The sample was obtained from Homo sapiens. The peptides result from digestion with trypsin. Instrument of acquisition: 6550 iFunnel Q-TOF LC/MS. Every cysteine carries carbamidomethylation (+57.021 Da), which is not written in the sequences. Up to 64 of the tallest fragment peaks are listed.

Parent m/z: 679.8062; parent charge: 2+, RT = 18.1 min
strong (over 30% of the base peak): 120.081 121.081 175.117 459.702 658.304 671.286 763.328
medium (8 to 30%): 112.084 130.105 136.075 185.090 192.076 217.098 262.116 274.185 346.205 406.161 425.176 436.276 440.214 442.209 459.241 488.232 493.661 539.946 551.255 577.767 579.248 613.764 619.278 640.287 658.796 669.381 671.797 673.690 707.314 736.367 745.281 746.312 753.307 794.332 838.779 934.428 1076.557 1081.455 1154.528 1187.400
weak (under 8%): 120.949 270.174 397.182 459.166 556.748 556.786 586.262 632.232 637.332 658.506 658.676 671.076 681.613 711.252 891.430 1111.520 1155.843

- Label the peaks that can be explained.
  y1 +R 175.117
y3 +FH 459.241
y4 +C 619.278
y6 +GS 763.328
y7 +K[+43.0058] 934.428
y9 +GY 1154.528
y9^2 577.767
b3 +GFG 262.116
b4 +Y 425.176
y6-NH3 746.312
b5-NH3 579.248
precursor-NH3^2 671.286
imm(F) 120.081
imm(Y) 136.075

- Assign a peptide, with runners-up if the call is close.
  GFGYK[+43.0058]GSCFHR
How sure: 0.90
Runners-up: n/a

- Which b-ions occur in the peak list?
  b3 and b4.